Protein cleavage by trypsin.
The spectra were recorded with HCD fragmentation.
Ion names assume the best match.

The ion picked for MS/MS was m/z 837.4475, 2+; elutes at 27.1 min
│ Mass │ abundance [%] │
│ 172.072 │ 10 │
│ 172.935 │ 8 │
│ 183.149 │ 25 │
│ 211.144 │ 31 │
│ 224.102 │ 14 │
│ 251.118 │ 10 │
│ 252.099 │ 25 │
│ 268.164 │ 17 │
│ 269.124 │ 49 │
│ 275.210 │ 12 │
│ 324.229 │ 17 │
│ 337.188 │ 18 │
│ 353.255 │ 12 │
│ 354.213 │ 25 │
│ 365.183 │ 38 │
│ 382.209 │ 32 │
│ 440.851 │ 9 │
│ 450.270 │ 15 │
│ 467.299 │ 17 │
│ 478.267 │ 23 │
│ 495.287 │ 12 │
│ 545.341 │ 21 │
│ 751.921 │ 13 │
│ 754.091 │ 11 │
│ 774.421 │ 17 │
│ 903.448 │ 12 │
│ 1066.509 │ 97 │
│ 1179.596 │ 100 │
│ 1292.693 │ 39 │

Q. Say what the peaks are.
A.
1179.596 → y(10)
1066.509 → y(9)
269.124 → b(3)
1292.693 → y(11)
365.183 → b(4)-NH3
382.209 → b(4)
211.144 → internal-PL
252.099 → b(3)-NH3
354.213 → a(4)
183.149 → internal-PL-CO
478.267 → b(5)-NH3
545.341 → y(5)
268.164 → internal-GPL
467.299 → a(5)
774.421 → y(7)
324.229 → internal-PLI
751.921 → y(13)(2+)
275.210 → y(2)
495.287 → b(5)
903.448 → y(8)
172.072 → b(2)
251.118 → b(3)-H2O

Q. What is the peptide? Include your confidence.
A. NGPLIIYENDNGVKK
Chance of being right: 0.99

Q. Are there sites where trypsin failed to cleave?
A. No cut occurred after K14, so the count is 1.

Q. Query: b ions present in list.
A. b2, b3, b4 and b5.